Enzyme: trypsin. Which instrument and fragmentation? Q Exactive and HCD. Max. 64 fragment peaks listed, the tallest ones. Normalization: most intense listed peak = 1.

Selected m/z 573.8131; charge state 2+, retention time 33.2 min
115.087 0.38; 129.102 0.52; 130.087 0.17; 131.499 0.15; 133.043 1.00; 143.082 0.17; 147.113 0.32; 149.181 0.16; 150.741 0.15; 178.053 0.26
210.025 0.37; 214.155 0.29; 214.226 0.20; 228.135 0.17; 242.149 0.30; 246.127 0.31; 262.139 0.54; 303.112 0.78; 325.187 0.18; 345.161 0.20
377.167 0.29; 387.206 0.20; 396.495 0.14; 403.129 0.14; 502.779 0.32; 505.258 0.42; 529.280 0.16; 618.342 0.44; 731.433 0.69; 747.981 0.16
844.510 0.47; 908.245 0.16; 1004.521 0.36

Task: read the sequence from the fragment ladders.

Neutral precursor mass: 1145.612 Da, from m/z 573.8131 at charge 2+.

y series from the C-terminal end, starting value H2O + H+ (19.018):
y1 147.113: +128.095 = K
y2 262.139: +115.026 = D
y3 377.167: +115.028 = D
y4 505.258: +128.091 = K
y5 618.342: +113.084 = L/I
y6 731.433: +113.091 = L/I
y7 844.510: +113.077 = L/I
From: last y ion; to: whole peptide (MH+); difference: 302.11 = residues not identified by this step

b fragments, read from the N-terminus, starting with one proton (1.007):
b2 143.082: +142.075 = tentatively A + A
b3 303.112: +160.030 = C(+57.02)
b5 529.280: +226.168 = tentatively L/I + L/I

What the steps support is (142.075 Da)C(+57.02)LLLKDDK; they leave the rest open. Leu and Ile weigh the same, so both are written L.

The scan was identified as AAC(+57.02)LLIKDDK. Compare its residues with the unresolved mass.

The gap of 142.075 is AA, calculated 142.074.
Calculated mass 1145.611 Da; observed 1145.612 Da.

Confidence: firm
Ion assignments:
115.09	a_2
129.10	y_1-H2O
130.09	y_1-NH3
133.04	C(cam) immonium
143.08	b_2
147.11	y_1
262.14	y_2
303.11	b_3
345.16	internal AC(+57.02)L
377.17	y_3
387.21	internal C(+57.02)LL
502.78	y_8 2+
505.26	y_4
529.28	b_5
618.34	y_5
731.43	y_6
844.51	y_7